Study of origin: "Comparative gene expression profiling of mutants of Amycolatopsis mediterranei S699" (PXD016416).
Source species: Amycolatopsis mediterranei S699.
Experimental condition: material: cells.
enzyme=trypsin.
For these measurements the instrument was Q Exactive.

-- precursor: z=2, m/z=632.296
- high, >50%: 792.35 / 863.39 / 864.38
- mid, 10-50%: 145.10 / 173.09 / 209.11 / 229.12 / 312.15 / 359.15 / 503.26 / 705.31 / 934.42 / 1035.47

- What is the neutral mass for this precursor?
  1262.577 Da, found by subtracting 1.00728 from the m/z and multiplying the difference by 2.

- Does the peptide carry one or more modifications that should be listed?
  Modifications to report: none.

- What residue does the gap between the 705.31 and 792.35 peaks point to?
  Difference 87.04, in line with serine (S) (residue mass 87.03).

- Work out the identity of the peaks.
  503.26 [y4] | 705.31 [y6 +SD] | 792.35 [y7 +S] | 863.39 [y8 +A] | 934.42 [y9 +A] | 1035.47 [y10 +T] | 229.12 [b2 +LD] | 312.15 [b3-18] | 145.10 [int(TA-28)] | 173.09 [int(TA)]

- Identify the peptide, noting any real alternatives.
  {"LDTAASSDAEQR": "99%"}

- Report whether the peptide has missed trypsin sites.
  The peptide contains none.

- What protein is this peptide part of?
  Two-component system histidine kinase (RAM_35310, A0A9R0P3F8), residues 391 to 402.

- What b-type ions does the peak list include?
  b2.